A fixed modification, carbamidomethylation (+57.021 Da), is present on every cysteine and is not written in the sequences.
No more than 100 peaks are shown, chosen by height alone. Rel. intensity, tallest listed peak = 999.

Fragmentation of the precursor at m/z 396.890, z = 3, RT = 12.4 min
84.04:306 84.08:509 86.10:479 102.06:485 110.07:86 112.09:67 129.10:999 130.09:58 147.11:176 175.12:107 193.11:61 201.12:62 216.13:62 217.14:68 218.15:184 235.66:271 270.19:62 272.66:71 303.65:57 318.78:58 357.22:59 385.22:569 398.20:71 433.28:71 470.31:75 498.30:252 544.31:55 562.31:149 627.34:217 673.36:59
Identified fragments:
84.04 imm E-H2O
84.08 imm K-NH3
86.10 imm L/I
102.06 imm E
112.09 imm R-NH3
129.10 y1-H2O+
130.09 y1-NH3+
147.11 y1+
193.11 b3++
201.12 y2-NH3+
216.13 internal SK
217.14 y4++
218.15 y2+
270.19 b2+
272.66 y5-H2O++
357.22 a3+
385.22 b3+
433.28 y4+
470.31 a4+
498.30 b4+
544.31 y5-H2O+
562.31 y5+
627.34 b5+
673.36 y6-H2O+
Peptide call: LRDIEESKAK, confident
Modified residues: none; Formula: C50H89N15O18; Bond coverage: 7 of 9; Source protein: Tropomyosin (DPMN_114642, A0A9D4QRY0); Position in protein: 29-38; Taxon: Dreissena polymorpha

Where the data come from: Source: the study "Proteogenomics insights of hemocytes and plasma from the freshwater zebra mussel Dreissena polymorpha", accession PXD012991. The sample was obtained from Dreissena polymorpha. Digest: trypsin. Recorded on Q Exactive.